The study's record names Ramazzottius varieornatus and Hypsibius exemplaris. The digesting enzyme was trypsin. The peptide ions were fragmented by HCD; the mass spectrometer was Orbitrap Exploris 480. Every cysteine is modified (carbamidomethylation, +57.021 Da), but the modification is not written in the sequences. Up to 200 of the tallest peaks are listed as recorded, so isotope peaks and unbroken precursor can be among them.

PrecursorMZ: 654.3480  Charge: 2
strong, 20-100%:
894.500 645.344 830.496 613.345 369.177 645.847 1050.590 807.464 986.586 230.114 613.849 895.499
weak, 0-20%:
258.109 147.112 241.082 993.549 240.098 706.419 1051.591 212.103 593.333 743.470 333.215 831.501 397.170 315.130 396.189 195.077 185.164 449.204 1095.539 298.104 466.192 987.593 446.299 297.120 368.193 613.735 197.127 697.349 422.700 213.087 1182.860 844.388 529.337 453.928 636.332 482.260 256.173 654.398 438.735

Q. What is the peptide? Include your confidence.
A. QEGVSTLM(ox)LSVK (confidence 0.99)

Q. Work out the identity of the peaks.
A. 894.500 is y8, 645.344 is precursor-H2O²⁺, 830.496 is y8-CH4SO, 645.847 is precursor-H2O²⁺ 13C, 1050.590 is y10, 807.464 is y7, 986.586 is y10-CH4SO, 230.114 is a2, 895.499 is y8 13C, 258.109 is b2, 147.112 is y1, 241.082 is b2-NH3, 240.098 is b2-H2O, 706.419 is y6, 1051.591 is y10 13C, 593.333 is y5, 743.470 is y7-CH4SO, 333.215 is y3, 831.501 is y8-CH4SO 13C, 397.170 is b4-NH3, 315.130 is b3, 396.189 is b4-H2O, 449.204 is internal STLM(ox), 298.104 is b3-NH3, 987.593 is y10-CH4SO 13C, 446.299 is y4, 297.120 is b3-H2O, 697.349 is b7-H2O, 844.388 is b8-H2O, 529.337 is y5-CH4SO

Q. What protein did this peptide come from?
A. Metalloendopeptidase (RvY_06744-1, A0A1D1UZP1, Ramazzottius varieornatus), residues 135 to 146.

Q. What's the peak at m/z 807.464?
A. The peak at m/z 807.464 is y7: the last 7 residues (TLMLSVK), charge 1+.

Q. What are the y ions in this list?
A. y1, y3, y4, y5, y6, y7, y8 and y10.

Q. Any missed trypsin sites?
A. No, none.